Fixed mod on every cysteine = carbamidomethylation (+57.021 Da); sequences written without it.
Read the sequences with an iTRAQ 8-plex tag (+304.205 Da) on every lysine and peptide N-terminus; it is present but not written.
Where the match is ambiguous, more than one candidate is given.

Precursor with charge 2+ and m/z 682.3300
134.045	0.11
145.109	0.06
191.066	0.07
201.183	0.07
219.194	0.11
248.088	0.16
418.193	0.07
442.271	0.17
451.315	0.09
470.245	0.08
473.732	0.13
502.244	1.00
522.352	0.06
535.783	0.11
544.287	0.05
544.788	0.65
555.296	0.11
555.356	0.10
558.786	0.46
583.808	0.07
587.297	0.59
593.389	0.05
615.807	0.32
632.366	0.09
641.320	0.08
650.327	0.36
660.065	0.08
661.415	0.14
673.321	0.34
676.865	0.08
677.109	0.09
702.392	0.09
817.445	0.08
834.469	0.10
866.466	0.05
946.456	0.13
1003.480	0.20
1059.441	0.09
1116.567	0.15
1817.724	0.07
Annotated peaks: b(6) 2+ = 502.24, b(8) 2+ = 587.30, b(7) 2+ = 558.79, parent-CH4SO 2+ = 650.33, parent-H2O 2+ = 673.32, b(9) 2+ = 615.81, b(6) = 1003.48, b(1) = 442.27, y(3) = 248.09, b(7) = 1116.57, b(5) 2+ = 473.73, b(5) = 946.46, y(1) = 134.05, b(2) = 555.36, b(3) = 702.39, y(2) = 191.07, y(5) = 418.19
Possible sequences:
* HLM[Oxidation]EDGLGGD	almost certain, 99%
Modified residues: oxidation on M3
Formula: C49[13C]7H90N15[15N]O21S
Calculated mass: 1362.6392 Da
Intensity explained: 64%
Backbone bonds with an ion: 8 of 9
Observed mass: 1362.645 Da
Stretches of unproven order: E4-D5

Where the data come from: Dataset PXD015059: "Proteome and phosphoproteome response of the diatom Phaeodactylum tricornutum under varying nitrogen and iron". Species: Phaeodactylum tricornutum. Sample details: material: cells; fraction: fraction 2. Analysis was carried out on LTQ Orbitrap Velos.